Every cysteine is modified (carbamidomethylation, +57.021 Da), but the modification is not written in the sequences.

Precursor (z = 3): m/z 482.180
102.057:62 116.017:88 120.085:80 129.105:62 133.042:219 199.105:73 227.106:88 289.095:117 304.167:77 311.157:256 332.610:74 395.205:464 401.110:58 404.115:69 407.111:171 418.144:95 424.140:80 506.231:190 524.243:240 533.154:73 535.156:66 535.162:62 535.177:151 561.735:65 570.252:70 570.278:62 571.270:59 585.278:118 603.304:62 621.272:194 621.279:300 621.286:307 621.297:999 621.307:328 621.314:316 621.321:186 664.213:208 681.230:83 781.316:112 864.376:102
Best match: MDCQECPEGYR
How sure: 0.99
Elemental formula: C56H85N17O22S3 | Backbone bonds with an ion: 6 of 10 | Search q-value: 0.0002 | Protein: Filamin-A (FLNA, P21333) | Protein positions: 2474-2484 | Organism: Homo sapiens | Stretches of unproven order: M1-C3, G9-R11
Identified fragments:
- imm C(cam), 133.042
- int. CQ, 289.095
- y5++, 311.157
- y3, 395.205
- b3, 407.111
- y4-H2O, 506.231
- y4, 524.243
- b4, 535.162
- y5, 621.297
- b5, 664.213
- y6, 781.316

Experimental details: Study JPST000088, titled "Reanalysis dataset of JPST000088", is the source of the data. In terms of species, the sample is from Homo sapiens. The digesting enzyme was trypsin. Instrument = TripleTOF 5600.